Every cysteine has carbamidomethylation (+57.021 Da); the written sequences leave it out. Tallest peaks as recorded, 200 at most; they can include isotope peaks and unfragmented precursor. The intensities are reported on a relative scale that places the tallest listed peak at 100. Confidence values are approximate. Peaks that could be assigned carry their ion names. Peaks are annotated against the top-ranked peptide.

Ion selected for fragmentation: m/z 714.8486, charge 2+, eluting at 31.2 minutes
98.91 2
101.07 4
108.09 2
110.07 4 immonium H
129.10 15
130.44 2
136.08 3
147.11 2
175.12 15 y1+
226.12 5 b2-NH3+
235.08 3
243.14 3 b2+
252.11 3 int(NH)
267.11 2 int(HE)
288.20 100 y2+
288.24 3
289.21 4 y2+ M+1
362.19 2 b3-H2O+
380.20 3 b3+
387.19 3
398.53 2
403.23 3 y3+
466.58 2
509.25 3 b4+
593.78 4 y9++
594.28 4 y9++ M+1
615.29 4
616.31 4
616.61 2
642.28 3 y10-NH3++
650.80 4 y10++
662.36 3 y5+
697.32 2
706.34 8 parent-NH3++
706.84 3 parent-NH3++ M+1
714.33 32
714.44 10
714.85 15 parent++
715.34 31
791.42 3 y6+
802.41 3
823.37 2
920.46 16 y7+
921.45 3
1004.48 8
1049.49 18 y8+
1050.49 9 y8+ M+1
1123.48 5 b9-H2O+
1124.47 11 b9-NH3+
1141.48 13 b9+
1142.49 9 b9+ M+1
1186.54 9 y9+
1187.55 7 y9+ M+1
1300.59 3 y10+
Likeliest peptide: KNHEEEMKDLR
Match probability: 99%
Modified residues: none | Theoretical neutral mass: 1427.6827 Da | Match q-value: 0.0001 | Precursor neutral mass: 1427.683 Da

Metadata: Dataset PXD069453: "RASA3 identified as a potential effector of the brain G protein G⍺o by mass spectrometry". Sample from Mus musculus. The digestion used trypsin. Recorded with HCD fragmentation (instrument: Q Exactive Plus).